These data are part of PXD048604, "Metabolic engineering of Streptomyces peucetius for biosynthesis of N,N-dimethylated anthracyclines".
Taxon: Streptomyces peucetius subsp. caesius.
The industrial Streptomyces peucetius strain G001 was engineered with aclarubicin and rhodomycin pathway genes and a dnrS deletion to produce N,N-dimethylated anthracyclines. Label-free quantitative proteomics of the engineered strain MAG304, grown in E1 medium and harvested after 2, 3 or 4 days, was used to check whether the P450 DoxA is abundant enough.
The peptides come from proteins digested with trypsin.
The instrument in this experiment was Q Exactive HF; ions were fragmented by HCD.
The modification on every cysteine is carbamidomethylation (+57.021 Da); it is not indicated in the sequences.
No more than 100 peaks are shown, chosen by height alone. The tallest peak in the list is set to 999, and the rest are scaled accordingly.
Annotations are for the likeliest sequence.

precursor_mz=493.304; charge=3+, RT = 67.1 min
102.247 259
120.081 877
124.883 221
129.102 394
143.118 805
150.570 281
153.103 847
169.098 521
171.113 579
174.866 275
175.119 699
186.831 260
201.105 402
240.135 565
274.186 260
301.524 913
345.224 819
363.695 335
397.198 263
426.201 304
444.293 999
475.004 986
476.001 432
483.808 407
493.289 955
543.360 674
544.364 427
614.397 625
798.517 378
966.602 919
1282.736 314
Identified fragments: y1 (175.119), y3 (345.224), y4 (444.293), y5 (543.360), y6 (614.397), y8 (798.517), y10 (966.602), y10++ (483.808), b2 (171.113), b2-H2O (153.103), a2 (143.118), internal PA (169.098), internal PAA (240.135), y5 isotope (544.364)
Sequences that fit:
- GLIPMPAALAVVGLR, 99%
Mods: none
Molecular formula: C68H120N18O16S
Theoretical neutral mass: 1476.8850 Da
Explained intensity: 55%
Measured neutral mass: 1476.890 Da